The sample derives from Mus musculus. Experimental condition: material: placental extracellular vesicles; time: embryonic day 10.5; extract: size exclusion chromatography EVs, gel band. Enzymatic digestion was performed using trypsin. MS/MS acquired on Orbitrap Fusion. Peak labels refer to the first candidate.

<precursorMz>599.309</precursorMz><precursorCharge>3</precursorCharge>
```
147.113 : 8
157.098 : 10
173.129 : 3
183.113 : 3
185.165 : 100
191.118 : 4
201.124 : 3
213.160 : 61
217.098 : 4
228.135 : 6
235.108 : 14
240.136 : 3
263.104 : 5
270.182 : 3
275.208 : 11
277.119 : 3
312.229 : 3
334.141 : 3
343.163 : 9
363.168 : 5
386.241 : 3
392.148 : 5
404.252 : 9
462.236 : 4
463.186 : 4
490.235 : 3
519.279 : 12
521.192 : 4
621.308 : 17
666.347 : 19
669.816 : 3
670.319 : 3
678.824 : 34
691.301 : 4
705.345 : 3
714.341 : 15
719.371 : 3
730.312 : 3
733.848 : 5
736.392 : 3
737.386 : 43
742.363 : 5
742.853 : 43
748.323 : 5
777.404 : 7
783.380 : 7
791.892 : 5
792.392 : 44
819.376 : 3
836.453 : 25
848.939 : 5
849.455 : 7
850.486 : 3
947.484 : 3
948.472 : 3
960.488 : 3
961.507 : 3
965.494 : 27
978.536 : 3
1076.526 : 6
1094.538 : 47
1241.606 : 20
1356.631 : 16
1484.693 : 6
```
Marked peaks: 147.113 y1 +K, 275.208 y2 +K, 404.252 y3 +E, 519.279 y4 +D, 666.347 y5 +F, 737.386 y6 +A, 836.453 y7 +V, 965.494 y8 +E, 1094.538 y9 +E, 1241.606 y10 +F, 621.308 y10^2, 1356.631 y11 +N(deam), 678.824 y11^2, 714.341 y12^2 +A, 1484.693 y13 +G, 742.853 y13^2, 792.392 y14^2 +V, 213.160 b2 +VL, 312.229 b3 +V, 386.241 y3-H2O, 719.371 y6-H2O, 947.484 y8-H2O, 948.472 y8-NH3, 1076.526 y9-H2O, 669.816 y11-H2O^2, 733.848 y13-H2O^2, 783.380 y14-H2O^2, 185.165 a2, 157.098 internal VG, 228.135 internal VGA, 235.108 internal N(deam)F-CO, 263.104 internal N(deam)F, 270.182 internal LVG, 277.119 internal FE, 334.141 internal AN(deam)F, 343.163 internal VGAN(deam), 392.148 internal N(deam)FE, 463.186 internal AN(deam)FE, 521.192 internal N(deam)FEE, 670.319 y11-H2O^2 iso1
Top hit: VLVGAN(deam)FEEVAFDEKK, 0.99
PTMs: deamidation on N6; Elemental formula: C82H126N18O27; Intensity explained: 87%; Cleavages seen: 14 of 15; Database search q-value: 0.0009; Protein: Protein disulfide-isomerase (P4hb, P09103); Location: 373-388